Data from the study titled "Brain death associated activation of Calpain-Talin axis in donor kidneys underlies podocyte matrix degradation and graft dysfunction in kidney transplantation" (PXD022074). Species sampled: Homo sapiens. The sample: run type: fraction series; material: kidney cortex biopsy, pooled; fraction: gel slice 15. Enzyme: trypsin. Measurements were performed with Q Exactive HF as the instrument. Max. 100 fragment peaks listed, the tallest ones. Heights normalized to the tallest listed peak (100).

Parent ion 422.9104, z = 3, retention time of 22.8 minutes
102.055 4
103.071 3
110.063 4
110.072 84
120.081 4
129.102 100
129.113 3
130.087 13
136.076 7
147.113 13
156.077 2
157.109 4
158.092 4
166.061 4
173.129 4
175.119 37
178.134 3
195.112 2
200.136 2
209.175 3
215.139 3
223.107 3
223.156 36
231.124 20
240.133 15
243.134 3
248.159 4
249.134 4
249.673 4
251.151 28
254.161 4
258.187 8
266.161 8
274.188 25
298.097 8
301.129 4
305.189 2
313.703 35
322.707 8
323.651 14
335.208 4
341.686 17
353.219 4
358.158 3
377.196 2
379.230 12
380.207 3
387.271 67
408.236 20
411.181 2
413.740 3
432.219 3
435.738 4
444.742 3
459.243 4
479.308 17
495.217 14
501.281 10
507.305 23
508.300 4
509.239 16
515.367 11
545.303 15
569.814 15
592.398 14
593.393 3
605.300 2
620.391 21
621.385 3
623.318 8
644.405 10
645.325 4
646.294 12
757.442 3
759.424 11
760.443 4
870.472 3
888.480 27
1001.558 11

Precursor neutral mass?
1265.709 Da = 3 × (m/z − 1.00728).

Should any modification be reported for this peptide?
Nope.

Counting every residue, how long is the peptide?
Its length is 10 residues.

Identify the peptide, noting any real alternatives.
KHIEDEKLVR
ID confidence: firm

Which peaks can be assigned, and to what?
imm(H) at 110.072 | y3 at 387.271 | y1 at 175.119 | internal HI-CO at 223.156 | y5-H2O^2 at 313.703 | internal HI at 251.151 | y7 at 888.480 | y2 at 274.188 | y9^2 at 569.814 | internal HIED at 495.217 | y8 at 1001.558 | y4 at 515.367 | y5 at 644.405 | y8^2 at 501.281 | y4^2 at 258.187 | b5 at 623.318 | y5^2 at 322.707 | b2 at 266.161 | imm(E) at 102.055 | b2-NH3 at 249.134 | y1-H2O at 157.109 | y4-NH3^2 at 249.673 | y1-NH3 at 158.092 | y7-H2O^2 at 435.738 | imm(R) at 129.113 | y7^2 at 444.742 | internal IE at 243.134 | internal IED at 358.158 | y7-H2O at 870.472 | b7-NH3^2 at 432.219 | internal IE-CO at 215.139 | b5-H2O at 605.300
Likely also present: RPPGVLHC(cam)TTK, 3+, precursor 422.56. Ions: y1 at 147.113 | y2 at 248.159 | b2 at 254.161 | b4 at 408.236 | b5 at 507.305 | y4 at 509.239 | b6 at 620.391 | y5 at 646.294 | b7 at 757.442